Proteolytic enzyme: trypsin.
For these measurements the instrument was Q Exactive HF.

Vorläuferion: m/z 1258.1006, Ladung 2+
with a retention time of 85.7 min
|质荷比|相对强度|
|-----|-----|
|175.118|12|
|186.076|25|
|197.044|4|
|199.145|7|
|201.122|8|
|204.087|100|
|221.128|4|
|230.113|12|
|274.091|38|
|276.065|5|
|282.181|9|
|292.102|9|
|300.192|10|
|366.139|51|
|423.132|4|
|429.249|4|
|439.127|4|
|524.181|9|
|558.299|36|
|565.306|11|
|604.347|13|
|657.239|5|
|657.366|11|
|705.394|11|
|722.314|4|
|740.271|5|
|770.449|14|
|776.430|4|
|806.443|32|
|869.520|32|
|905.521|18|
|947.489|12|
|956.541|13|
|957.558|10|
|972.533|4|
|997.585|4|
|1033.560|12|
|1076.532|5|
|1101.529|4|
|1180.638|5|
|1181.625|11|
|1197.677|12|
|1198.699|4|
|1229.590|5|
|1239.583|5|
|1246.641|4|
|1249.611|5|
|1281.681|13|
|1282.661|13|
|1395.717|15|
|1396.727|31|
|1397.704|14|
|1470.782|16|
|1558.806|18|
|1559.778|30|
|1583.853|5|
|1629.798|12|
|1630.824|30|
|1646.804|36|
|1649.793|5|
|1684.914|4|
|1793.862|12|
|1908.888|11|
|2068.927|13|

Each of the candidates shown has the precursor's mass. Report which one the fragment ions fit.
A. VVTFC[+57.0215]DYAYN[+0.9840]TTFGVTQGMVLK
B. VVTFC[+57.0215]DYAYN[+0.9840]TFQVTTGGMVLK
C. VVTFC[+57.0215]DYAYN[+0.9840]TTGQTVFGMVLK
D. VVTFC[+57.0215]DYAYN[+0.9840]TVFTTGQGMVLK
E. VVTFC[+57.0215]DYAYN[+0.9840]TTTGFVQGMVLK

B.

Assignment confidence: strong
Fragment ions: b2 = 199.15; b3-H2O = 282.18; b3 = 300.19; internal-FC[+57.0215]D = 423.13; b4-H2O = 429.25; internal-C[+57.0215]DY = 439.13; internal-TFC[+57.0215]D = 524.18; y6 = 604.35; y7 = 705.39; b6 = 722.31; y8 = 806.44; y9 = 905.52; y10 = 1033.56; y11 = 1180.64; y12 = 1281.68; y13 = 1396.73; y14 = 1559.78; y15 = 1630.82; y16 = 1793.86; y17 = 1908.89; y18 = 2068.93